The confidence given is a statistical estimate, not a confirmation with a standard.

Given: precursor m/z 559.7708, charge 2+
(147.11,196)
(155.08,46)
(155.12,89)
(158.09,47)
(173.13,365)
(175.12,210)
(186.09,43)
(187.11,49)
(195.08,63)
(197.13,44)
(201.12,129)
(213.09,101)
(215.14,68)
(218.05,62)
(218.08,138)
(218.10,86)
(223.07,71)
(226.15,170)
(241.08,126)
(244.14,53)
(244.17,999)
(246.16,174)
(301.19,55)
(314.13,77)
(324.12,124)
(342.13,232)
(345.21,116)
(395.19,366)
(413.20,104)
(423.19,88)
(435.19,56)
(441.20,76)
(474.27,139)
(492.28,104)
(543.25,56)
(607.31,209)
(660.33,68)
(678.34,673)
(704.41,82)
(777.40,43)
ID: [Gln->pyro-Glu]-QETVADFTPK
Estimated confidence: 99%
Other candidates: none in contention
PTMs: cyclisation to pyroglutamate on the N-terminus | Elemental formula: C50H75N11O18 | Calculated mass: 1117.5292 Da | Share of listed intensity explained: 70% | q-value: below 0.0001 | Source protein: Pre-mRNA-processing factor 40 homolog A (PRPF40A, O75400) | Position in protein: 366-375
Annotated peaks: 147.11 [y1], 244.17 [y2], 345.21 [y3], 492.28 [y4], 607.31 [y5], 678.34 [y6], 241.08 [b2], 342.13 [b3], 441.20 [b4], 226.15 [y2-H2O], 474.27 [y4-H2O], 660.33 [y6-H2O], 223.07 [b2-H2O], 324.12 [b3-H2O], 423.19 [b4-H2O], 213.09 [a2], 314.13 [a3], 413.20 [a4], 173.13 [internal-TV-CO], 201.12 [internal-TV], 435.19 [internal-ADFT]

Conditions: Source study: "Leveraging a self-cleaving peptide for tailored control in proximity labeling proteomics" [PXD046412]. The sample comes from Homo sapiens. Recorded for this sample: material: cells; extract: streptavidin pull-down of biotinylated proteins. Peptides were produced with trypsin as the protease. Run on Q Exactive HF. Peaks come from MaxQuant's processed lists, in which most multiply charged fragments are given as 1+.